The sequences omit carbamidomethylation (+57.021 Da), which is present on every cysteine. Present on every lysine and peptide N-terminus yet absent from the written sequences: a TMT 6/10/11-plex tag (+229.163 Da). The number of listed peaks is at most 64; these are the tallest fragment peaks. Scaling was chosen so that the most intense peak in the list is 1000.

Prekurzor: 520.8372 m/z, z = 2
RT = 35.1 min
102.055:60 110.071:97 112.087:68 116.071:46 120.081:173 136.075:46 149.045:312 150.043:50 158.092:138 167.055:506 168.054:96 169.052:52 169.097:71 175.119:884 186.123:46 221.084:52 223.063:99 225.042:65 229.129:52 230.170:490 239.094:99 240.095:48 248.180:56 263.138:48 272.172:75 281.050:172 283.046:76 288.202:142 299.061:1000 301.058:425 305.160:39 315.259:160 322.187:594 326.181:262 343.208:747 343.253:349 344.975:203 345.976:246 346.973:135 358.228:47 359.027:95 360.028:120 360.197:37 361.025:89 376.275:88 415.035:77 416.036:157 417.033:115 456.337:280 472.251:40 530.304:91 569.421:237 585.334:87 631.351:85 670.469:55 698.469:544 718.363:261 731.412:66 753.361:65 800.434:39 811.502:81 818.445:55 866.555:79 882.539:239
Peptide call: LLIEPAR (0.98)
Modifications: only the fixed ones
Elemental formula: C45[13C]4H86N11[15N]O12
Monoisotopic mass: 1039.6593 Da
Share of listed intensity explained: 40%
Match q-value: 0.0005
Protein match: Threonine synthase (thrC, A0A6P1ZHD2)
Position in protein: 438-444
Order taken from the database: P5-A6
Explained peaks: E immonium at 102.055, R-NH3 immonium at 112.087, y1-NH3 at 158.092, y1 at 175.119, y2-NH3 at 229.129, tag ion at 230.170, a1 at 315.259, y3-NH3 at 326.181, y3 at 343.208, b1 at 343.253, b2 at 456.337, y4 at 472.251, b3 at 569.421, y5 at 585.334, a4 at 670.469, b4 at 698.469, b6 at 866.555

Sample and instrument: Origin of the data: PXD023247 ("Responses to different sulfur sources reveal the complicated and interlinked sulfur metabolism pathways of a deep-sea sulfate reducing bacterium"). The analysed material came from Oceanidesulfovibrio marinus. Sample conditions: run type: fraction series; strain: CS1; material: cells. The sample was digested using trypsin. Run on Q Exactive Plus, fragmented with HCD.